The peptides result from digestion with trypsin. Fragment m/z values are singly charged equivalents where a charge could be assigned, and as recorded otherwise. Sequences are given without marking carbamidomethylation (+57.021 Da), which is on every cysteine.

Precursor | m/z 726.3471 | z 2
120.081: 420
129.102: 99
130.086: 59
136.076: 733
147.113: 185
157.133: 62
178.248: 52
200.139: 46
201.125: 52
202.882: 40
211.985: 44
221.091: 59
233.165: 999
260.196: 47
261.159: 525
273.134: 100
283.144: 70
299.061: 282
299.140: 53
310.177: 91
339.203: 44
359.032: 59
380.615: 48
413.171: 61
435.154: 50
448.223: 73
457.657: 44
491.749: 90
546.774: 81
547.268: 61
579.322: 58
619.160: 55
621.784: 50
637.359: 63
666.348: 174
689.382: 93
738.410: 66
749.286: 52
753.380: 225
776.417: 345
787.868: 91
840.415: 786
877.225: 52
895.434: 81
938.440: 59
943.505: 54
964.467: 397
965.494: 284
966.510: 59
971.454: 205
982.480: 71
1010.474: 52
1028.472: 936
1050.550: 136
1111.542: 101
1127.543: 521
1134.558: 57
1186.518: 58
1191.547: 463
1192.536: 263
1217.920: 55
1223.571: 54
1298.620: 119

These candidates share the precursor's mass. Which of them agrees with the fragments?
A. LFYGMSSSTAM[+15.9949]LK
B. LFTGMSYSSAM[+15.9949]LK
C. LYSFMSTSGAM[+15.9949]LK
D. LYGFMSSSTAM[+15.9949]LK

Candidate A. b and y ions with a match: 10 for A, 4 for B, 2 for C and 7 for D.

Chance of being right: 99%
Matched peaks: 120.081 = imm F, 129.102 = y1-H2O, 130.086 = y1-NH3, 136.076 = imm Y, 147.113 = y1, 221.091 = int YG, 233.165 = a2, 260.196 = y2, 261.159 = b2, 579.322 = y5, 666.348 = y6, 689.382 = y7-CH4SO, 753.380 = y7, 776.417 = y8-CH4SO, 840.415 = y8, 971.454 = y9, 1028.472 = y10, 1127.543 = y11-CH4SO, 1191.547 = y11